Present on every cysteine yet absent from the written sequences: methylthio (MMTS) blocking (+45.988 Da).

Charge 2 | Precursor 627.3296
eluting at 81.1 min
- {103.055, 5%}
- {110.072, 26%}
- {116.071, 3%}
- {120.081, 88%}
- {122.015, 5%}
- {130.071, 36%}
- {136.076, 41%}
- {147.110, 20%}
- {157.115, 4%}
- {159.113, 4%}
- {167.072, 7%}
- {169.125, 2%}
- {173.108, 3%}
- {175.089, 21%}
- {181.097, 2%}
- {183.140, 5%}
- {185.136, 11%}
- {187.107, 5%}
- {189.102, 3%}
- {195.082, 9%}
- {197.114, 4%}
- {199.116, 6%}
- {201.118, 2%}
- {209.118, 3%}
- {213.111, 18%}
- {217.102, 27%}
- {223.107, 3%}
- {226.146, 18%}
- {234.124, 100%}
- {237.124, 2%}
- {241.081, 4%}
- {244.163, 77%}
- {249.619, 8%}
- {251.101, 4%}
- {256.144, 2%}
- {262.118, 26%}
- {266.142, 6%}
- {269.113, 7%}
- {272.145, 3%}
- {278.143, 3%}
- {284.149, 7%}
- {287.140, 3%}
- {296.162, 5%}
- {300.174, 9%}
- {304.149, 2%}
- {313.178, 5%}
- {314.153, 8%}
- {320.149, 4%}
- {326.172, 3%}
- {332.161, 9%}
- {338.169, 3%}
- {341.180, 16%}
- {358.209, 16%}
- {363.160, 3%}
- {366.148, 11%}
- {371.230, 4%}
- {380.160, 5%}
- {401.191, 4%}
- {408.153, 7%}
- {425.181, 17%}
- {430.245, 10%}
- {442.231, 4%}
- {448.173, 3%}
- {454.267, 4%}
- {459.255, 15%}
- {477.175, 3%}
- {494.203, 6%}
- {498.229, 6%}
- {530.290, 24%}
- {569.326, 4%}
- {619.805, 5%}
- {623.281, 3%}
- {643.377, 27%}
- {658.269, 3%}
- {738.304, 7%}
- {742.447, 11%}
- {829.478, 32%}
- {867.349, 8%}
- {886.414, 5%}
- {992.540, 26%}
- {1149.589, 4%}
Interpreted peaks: a2 = 234.124 | immonium F = 120.081 | y2 = 244.163 | immonium Y = 136.076 | y8 = 829.478 | y6 = 643.377 | b2 = 262.118 | y9 = 992.540 | y5 = 530.290 | y1 = 147.110 | b3 = 425.181 | y3 = 358.209 | y3-NH3 = 341.180 | y4 = 459.255 | y7 = 742.447 | b3-NH3 = 408.153 | b4-H2O = 494.203 | internal SV = 187.107 | y4-NH3 = 442.231 | internal SVIA = 371.230 | internal SV-CO = 159.113 | internal YS = 251.101 | internal YS-CO = 223.107
Top candidate: NFYSVIATNPK
Match probability: 99%
Formula: C58H88N14O17; Monoisotopic mass: 1252.6452 Da; Precursor mass error: -0.4 ppm; Bonds covered: 9 of 10; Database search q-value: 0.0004; Protein: Tungstate-binding protein TupA (tupA, Q0P885); Species: Campylobacter jejuni; Measured neutral mass: 1252.645 Da

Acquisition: The sample analysed here came from Campylobacter jejuni subsp. jejuni 81116. Sample conditions: strain: 81116; genome: CP000814; material: cells; extract: periplasmic proteins (osmotic shock, TCA precipitation); medium: BHI with 5% fetal bovine serum; time: 16-18 h; setting: microaerobic, 37 °C. The protease here was trypsin. Acquisition was done on Q Exactive.